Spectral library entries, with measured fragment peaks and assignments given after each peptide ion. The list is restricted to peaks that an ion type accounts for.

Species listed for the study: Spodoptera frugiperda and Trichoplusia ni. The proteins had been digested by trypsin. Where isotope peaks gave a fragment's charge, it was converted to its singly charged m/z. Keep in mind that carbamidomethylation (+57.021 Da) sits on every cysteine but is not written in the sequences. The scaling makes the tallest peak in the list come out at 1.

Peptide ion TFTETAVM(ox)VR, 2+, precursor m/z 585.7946
120.081   0.254 (imm F); 158.094   0.032 (y(1)-NH3); 175.119   0.121 (y(1)); 221.128   1.000 (a(2)); 231.114   0.046 (b(2)-H2O)
249.123   0.218 (b(2)); 274.188   0.037 (y(2)); 332.164   0.066 (b(3)-H2O); 350.171   0.023 (b(3)); 357.224   0.028 (y(3)-CH4SO)
421.223   0.046 (y(3)); 456.293   0.071 (y(4)-CH4SO); 461.204   0.018 (b(4)-H2O); 520.295   0.076 (y(4)); 527.331   0.096 (y(5)-CH4SO)
591.329   0.077 (y(5)); 628.378   0.230 (y(6)-CH4SO); 692.376   0.182 (y(6)); 757.420   0.144 (y(7)-CH4SO); 803.406   0.018 (y(7)-H2O)
821.419   0.095 (y(7)); 858.468   0.403 (y(8)-CH4SO); 904.451   0.020 (y(8)-H2O); 922.466   0.162 (y(8))
Reliability: 0.99

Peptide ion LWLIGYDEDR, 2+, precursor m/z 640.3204
112.087   0.028 (imm R-NH3); 136.076   0.164 (imm Y); 158.093   0.061 (y(1)-NH3); 159.091   0.145 (imm W); 175.119   0.454 (y(1))
272.176   0.541 (a(2)); 290.146   0.152 (y(2)); 300.170   1.000 (b(2)); 336.119   0.040 (int(GYD)); 413.256   0.098 (b(3))
419.186   0.183 (y(3)); 517.189   0.025 (y(4)-NH3); 534.214   0.043 (y(4)); 697.279   0.068 (y(5)); 737.270   0.030 (y(6)-NH3)
754.299   0.586 (y(6)); 867.382   0.498 (y(7)); 980.467   0.608 (y(8)); 1166.551   0.026 (y(9))
Reliability: 0.99